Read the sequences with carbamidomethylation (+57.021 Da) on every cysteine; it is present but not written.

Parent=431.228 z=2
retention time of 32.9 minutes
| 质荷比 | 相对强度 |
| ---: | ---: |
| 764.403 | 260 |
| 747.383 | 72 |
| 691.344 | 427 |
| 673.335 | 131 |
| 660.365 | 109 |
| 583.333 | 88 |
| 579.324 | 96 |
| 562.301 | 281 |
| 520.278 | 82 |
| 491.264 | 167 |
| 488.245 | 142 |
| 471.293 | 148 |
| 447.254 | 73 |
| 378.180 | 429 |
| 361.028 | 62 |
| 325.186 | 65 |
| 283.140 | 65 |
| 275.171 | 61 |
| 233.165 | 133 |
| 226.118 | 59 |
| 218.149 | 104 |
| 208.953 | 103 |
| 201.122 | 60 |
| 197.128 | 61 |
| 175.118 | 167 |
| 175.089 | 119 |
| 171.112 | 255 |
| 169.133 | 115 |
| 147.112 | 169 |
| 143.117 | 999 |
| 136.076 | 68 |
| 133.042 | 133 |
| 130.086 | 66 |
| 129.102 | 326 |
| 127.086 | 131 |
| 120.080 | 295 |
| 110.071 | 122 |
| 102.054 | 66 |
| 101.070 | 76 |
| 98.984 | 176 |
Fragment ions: 147.112 y(1) +K; 218.149 y(2) +A; 378.180 y(3) +C; 491.264 y(4) +I; 562.301 y(5) +A; 691.344 y(6) +E; 171.112 b(2) +GL; 129.102 y(1)-H2O; 130.086 y(1)-NH3; 201.122 y(2)-NH3; 673.335 y(6)-H2O; 143.117 a(2); 102.054 imm E; 133.042 imm C(cam)
Top candidate: GLEAICAK 0.99
PTMs: only the fixed ones
Theoretical neutral mass: 860.4426 Da
Share of listed intensity explained: 55%
From protein: Delta(24)-sterol reductase (DHCR24, Q15392)
Measured neutral mass: 860.441 Da
Order not fixed by the main ion series: G1-L2

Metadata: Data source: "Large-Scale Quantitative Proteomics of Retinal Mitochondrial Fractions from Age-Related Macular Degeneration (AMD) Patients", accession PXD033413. Biological source: Homo sapiens. Conditions of this sample: material: retinal pigment epithelium, organelle-enriched fraction; clinical group: early AMD (Minnesota Grading System stage 2). Peptides were produced with trypsin as the protease. Spectra from Orbitrap Fusion Lumos.